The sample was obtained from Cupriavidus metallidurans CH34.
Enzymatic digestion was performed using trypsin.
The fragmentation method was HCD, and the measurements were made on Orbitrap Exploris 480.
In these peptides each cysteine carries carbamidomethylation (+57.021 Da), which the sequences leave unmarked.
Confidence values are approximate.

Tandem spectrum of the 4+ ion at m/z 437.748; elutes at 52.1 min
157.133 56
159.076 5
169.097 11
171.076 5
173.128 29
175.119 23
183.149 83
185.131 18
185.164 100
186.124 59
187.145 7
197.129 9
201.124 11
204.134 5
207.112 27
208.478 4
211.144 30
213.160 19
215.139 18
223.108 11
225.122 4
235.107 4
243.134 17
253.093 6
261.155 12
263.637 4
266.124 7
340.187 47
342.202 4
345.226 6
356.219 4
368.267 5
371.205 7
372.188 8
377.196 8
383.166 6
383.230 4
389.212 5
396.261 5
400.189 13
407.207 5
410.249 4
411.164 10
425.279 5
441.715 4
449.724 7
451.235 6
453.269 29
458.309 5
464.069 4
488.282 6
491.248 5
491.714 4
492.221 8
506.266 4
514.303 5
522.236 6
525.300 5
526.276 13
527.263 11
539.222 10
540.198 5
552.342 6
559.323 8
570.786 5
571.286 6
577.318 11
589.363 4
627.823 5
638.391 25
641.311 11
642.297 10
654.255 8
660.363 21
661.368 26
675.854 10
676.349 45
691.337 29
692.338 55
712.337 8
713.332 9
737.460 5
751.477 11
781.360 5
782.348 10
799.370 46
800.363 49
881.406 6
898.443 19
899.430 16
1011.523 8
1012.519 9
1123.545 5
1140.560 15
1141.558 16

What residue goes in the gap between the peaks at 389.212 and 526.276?
The residue mass of histidine (H) is 137.059, which matches the gap of 137.064.

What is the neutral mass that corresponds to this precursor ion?
Neutral mass: 1746.963 Da; formula: (m/z − 1.00728) × 4.

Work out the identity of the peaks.
a2	185.164
b2	213.160
y2	261.155
y4^2	263.637
PIE internal	340.187
ELV internal	342.202
IEL internal	356.219
y3-H2O	371.205
y3-NH3	372.188
y3	389.212
LGKP internal	396.261
y7^2	400.189
SADH internal	411.164
y8^2	449.724
PIEL internal	453.269
y9^2	506.266
y4	526.276
PIELV internal	552.342
y10^2	570.786
y10^2 M+1	571.286
y12^2	675.854
y6	712.337
b7	737.460
y7-H2O	781.360
y7-NH3	782.348
y7	799.370
y8-NH3	881.406
y8	898.443
y9	1011.523
y9 M+1	1012.519
y10-NH3	1123.545
y10	1140.560
y10 M+1	1141.558

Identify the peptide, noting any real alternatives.
1. VLGKPIELVSADHQNK (99%)

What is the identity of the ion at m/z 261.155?
The peak at m/z 261.155 comes from y2, that is, the last 2 residues (NK), charge 1+.

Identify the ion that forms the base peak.
The annotation at m/z 185.164 is a2, which stands for the first 2 residues (VL), charge 1+, minus CO.